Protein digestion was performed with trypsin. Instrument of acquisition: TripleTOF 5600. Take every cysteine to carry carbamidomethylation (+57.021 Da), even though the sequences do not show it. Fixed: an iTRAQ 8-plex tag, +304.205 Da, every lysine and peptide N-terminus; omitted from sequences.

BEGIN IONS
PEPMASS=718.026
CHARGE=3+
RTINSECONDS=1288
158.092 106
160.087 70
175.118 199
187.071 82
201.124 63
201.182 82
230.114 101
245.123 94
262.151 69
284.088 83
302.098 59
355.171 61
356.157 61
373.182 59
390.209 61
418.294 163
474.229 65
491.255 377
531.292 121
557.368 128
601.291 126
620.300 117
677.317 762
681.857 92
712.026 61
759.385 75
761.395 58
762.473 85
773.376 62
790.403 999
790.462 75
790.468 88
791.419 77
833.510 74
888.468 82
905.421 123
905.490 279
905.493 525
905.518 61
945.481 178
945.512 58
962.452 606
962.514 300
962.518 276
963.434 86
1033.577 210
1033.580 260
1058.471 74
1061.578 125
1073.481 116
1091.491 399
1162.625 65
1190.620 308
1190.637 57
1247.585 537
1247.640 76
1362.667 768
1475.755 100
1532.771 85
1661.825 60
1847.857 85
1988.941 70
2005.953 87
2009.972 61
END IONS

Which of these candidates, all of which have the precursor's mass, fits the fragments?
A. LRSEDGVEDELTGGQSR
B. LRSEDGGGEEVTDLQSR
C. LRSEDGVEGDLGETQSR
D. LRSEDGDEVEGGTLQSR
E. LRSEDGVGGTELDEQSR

It is C, LRSEDGVEGDLGETQSR.

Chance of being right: 99%
Interpreted peaks: y(1)-NH3 = 158.09, y(1) = 175.12, internal EG = 187.07, internal TQ = 230.11, y(2)-NH3 = 245.12, y(2) = 262.15, internal EDG-H2O = 284.09, internal EDG = 302.10, y(3)-NH3 = 373.18, y(3) = 390.21, b(1) = 418.29, y(4)-NH3 = 474.23, y(4) = 491.26, b(7)(2+) = 531.29, b(2)-NH3 = 557.37, y(5) = 620.30, y(6) = 677.32, parent-H2O(3+) = 712.03, a(4) = 762.47, y(7)-NH3 = 773.38, y(7) = 790.40, b(4) = 790.47, b(5)-NH3 = 888.47, y(8) = 905.42, b(5) = 905.49, b(6)-NH3 = 945.48, y(9) = 962.45, b(6) = 962.52, b(7) = 1061.58, y(10)-H2O = 1073.48, y(10) = 1091.49, a(8) = 1162.63, b(8) = 1190.64, y(12) = 1247.59, b(9) = 1247.64, b(10) = 1362.67, b(11) = 1475.76, b(12) = 1532.77, b(13) = 1661.83